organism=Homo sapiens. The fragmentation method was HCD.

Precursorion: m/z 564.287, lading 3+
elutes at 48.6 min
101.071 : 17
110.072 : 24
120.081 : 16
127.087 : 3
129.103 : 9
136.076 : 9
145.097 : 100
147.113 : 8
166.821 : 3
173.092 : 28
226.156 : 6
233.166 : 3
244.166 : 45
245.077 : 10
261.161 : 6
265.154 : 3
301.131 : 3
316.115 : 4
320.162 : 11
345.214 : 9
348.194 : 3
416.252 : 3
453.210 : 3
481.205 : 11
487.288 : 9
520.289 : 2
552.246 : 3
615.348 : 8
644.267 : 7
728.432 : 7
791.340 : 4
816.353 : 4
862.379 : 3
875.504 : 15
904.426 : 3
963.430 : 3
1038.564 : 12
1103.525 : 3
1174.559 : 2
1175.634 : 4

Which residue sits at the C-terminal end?
That is lysine (K).

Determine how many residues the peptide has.
The peptide is 15 residues long.

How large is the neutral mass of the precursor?
A neutral mass of 1689.839 Da follows from (m/z − 1.00728) × 3.

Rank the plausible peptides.
TADEVHYFLQAATPK (0.99)

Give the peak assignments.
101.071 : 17 Q immonium
110.072 : 24 H immonium
120.081 : 16 F immonium
127.087 : 3 ?
129.103 : 9 y1-H2O
136.076 : 9 Y immonium
145.097 : 100 a2
147.113 : 8 y1
166.821 : 3 ?
173.092 : 28 b2
226.156 : 6 y2-H2O
233.166 : 3 internal FL-CO
244.166 : 45 y2
245.077 : 10 internal DE
261.161 : 6 internal FL
265.154 : 3 ?
301.131 : 3 internal HY
316.115 : 4 internal ADE
320.162 : 11 ?
345.214 : 9 y3
348.194 : 3 ?
416.252 : 3 y4
453.210 : 3 ?
481.205 : 11 internal DEVH
487.288 : 9 y5
520.289 : 2 ?
552.246 : 3 ?
615.348 : 8 y6
644.267 : 7 ?
728.432 : 7 y7
791.340 : 4 ?
816.353 : 4 b7
862.379 : 3 ?
875.504 : 15 y8
904.426 : 3 ?
963.430 : 3 b8
1038.564 : 12 y9
1103.525 : 3 ?
1174.559 : 2 ?
1175.634 : 4 y10

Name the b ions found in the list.
b2, b7 and b8.

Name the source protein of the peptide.
Pleckstrin (PLEK, P08567), residues 319 to 333.

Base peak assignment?
Peak at m/z 145.097, assigned a2: the first 2 residues (TA), charge 1+, minus CO.